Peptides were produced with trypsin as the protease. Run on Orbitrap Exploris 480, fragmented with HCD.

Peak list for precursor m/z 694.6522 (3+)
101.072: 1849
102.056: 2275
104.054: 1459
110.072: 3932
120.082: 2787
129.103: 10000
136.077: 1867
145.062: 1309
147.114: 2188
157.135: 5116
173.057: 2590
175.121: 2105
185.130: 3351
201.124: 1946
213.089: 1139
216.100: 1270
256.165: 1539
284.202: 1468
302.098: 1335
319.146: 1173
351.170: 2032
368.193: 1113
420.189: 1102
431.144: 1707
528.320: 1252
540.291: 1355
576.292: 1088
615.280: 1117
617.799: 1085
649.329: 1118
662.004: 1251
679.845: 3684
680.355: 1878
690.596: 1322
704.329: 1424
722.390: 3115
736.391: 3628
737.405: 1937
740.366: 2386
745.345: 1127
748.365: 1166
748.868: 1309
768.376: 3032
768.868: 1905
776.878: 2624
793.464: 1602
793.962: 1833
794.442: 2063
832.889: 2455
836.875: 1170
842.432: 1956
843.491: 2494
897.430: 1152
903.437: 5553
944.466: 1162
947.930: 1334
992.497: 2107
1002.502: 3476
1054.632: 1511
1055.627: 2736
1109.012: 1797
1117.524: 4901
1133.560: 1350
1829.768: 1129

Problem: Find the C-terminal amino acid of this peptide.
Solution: R = arginine.

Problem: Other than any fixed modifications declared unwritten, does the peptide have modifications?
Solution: The answer is no.

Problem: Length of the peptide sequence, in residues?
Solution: 18 residues in total.

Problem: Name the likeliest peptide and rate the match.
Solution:
1) GDEEVGFNTMVYAEHEVR (very strong)

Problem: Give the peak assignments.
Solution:
- 102.056: immonium E
- 104.054: immonium M
- 110.072: immonium H
- 120.082: immonium F
- 136.077: immonium Y
- 145.062: a2
- 173.057: b2
- 175.121: y1
- 302.098: b3
- 420.189: int. GFNT
- 431.144: b4
- 540.291: y4
- 617.799: y10^2
- 740.366: y6
- 748.365: y12^2
- 748.868: y12^2 13C
- 776.878: y13^2
- 903.437: y7
- 1002.502: y8
- 1133.560: y9

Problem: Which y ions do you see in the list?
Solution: y1, y4, y6, y7, y8, y9, y10, y12 and y13.

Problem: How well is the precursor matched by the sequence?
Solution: Calculated m/z: 694.6459; error: +9.0 ppm.